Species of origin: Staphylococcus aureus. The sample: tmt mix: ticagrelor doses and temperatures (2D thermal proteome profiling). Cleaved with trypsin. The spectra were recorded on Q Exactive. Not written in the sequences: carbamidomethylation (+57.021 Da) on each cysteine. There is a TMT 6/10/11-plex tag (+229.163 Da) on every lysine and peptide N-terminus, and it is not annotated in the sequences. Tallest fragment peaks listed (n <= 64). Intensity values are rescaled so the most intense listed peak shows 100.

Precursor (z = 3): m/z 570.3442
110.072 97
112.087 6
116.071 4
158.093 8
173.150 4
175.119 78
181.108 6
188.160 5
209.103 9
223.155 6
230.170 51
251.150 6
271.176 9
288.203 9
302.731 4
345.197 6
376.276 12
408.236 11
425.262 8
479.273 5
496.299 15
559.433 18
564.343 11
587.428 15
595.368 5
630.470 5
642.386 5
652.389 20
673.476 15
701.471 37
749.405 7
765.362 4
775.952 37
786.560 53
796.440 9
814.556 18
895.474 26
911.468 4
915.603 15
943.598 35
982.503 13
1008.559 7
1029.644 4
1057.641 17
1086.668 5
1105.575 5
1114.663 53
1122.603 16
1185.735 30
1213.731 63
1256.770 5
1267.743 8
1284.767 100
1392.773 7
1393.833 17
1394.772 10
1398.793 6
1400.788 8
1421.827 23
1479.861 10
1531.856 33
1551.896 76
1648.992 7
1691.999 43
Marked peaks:
175.119  y1+ +R
288.203  y2+ +I
425.262  y3+ +H
496.299  y4+ +A
595.368  y5+ +V
652.389  y6+ +G
895.474  y8+ +EN
1008.559  y9+ +I
1122.603  y10+ +N
587.428  b1+ +K
701.471  b2+ +N
814.556  b3+ +I
943.598  b4+ +E
1057.641  b5+ +N
1114.663  b6+ +G
1213.731  b7+ +V
1284.767  b8+ +A
1421.827  b9+ +H
158.093  y1-NH3+
271.176  y2-NH3+
408.236  y3-NH3+
479.273  y4-NH3+
749.405  y7-NH3+
1105.575  y10-NH3+
1267.743  b8-NH3+
559.433  a1+
673.476  a2+
786.560  a3+
915.603  a4+
1029.644  a5+
1086.668  a6+
1185.735  a7+
1256.770  a8+
1393.833  a9+
564.343  prec-H2O+++
181.108  internal AH-CO
209.103  internal AH
223.155  internal HI-CO
251.150  internal HI
110.072  immonium H
112.087  immonium R-NH3
230.170  intact tag
Peptide: KNIENGVAHIR, 0.99
Modified residues: only the fixed ones | Elemental formula: C69[13C]8H131N21[15N]2O20 | Theoretical neutral mass: 1708.0150 Da | Share of listed intensity explained: 75% | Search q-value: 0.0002 | Taxon: Staphylococcus aureus | Stretches of unproven order: none